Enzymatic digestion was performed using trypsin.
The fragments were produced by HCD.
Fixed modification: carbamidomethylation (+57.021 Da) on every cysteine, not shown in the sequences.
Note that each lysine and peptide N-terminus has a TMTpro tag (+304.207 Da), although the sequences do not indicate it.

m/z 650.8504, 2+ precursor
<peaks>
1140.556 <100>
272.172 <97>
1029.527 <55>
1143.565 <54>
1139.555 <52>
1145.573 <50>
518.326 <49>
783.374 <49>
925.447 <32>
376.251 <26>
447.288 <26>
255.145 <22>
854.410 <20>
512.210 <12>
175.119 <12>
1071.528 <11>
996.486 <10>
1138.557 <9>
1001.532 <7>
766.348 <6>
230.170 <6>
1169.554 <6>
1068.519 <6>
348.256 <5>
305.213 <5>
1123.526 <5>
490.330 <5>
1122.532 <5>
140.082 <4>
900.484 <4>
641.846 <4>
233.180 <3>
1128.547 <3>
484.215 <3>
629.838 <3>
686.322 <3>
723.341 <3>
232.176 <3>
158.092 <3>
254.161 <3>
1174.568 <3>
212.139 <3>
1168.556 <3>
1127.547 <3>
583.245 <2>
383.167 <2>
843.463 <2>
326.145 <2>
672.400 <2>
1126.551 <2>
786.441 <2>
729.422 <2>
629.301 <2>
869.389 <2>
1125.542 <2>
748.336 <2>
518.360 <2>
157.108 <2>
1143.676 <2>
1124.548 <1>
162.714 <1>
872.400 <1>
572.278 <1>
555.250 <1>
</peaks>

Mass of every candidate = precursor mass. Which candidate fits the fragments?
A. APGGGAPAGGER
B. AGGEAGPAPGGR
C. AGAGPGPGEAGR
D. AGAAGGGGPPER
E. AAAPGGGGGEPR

E, peptide AAAPGGGGGEPR. Counting the matched b and y ions gives 3 for A, 3 for B, 3 for C, 4 for D and 17 for E.

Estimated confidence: confident
Fragment matches: 157.108 is y1-H2O, 158.092 is y1-NH3, 175.119 is y1, 254.161 is y2-H2O, 255.145 is y2-NH3, 272.172 is y2, 305.213 is whole tag, 326.145 is int. PGGGG, 348.256 is a1, 376.251 is b1, 383.167 is int. PGGGGG, 447.288 is b2, 490.330 is a3, 518.326 is b3, 555.250 is y6-NH3, 572.278 is y6, 629.301 is y7, 641.846 is precursor-H2O 2+, 672.400 is b5, 686.322 is y8, 729.422 is b6, 766.348 is y9-NH3, 783.374 is y9, 786.441 is b7, 843.463 is b8, 854.410 is y10, 900.484 is b9, 925.447 is y11, 1001.532 is a10, 1029.527 is b10